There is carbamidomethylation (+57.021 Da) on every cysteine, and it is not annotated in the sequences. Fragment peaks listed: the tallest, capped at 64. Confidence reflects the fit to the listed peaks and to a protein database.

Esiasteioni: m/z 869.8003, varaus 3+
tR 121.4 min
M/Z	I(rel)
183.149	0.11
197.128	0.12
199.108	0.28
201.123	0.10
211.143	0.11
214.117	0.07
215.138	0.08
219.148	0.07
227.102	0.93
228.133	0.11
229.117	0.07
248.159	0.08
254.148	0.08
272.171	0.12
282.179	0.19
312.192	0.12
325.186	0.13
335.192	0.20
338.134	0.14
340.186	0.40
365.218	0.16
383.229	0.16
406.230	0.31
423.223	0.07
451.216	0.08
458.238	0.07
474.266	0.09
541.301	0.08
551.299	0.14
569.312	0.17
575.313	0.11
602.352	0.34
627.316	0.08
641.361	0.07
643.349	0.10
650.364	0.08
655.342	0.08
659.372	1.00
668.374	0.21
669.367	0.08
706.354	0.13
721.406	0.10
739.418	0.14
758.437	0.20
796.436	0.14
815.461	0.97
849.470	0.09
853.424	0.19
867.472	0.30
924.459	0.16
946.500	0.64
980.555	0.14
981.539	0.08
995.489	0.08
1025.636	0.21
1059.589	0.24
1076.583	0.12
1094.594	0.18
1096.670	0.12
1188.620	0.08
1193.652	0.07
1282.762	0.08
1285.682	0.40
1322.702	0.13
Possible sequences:
  PLATWVAGALGGVEPEIMGVGPVASTK (secure)
Chemical formula: C118H191N29O35S | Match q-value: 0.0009 | Neutral mass: 2606.379 Da
Interpreted peaks: a2 at 183.149 | internal PV at 197.128 | internal EP-CO at 199.108 | internal VE-CO at 201.123 | b2 at 211.143 | internal GGV at 214.117 | internal EP at 227.102 | internal VAG at 228.133 | internal VE at 229.117 | y2 at 248.159 | internal VGP at 254.148 | b3 at 282.179 | internal GPVA at 325.186 | y3 at 335.192 | internal PEI at 340.186 | b4-H2O at 365.218 | b4 at 383.229 | y4 at 406.230 | internal ATWV at 458.238 | b5-H2O at 551.299 | b5 at 569.312 | y6 at 602.352 | internal PEIMGV at 627.316 | y7-H2O at 641.361 | y13^2 at 643.349 | b6-H2O at 650.364 | y7 at 659.372 | b6 at 668.374 | b7-H2O at 721.406 | b7 at 739.418 | y8 at 758.437 | b8 at 796.436 | y9 at 815.461 | b9-H2O at 849.470 | b9 at 867.472 | y10 at 946.500 | b10 at 980.555 | y11 at 1059.589 | b12-H2O at 1076.583 | b12 at 1094.594 | y12 at 1188.620 | b13 at 1193.652 | y13 at 1285.682 | b14 at 1322.702

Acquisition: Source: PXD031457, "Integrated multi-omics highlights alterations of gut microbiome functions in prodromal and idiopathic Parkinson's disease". Protein digestion was performed with trypsin. Data acquired on Q Exactive HF.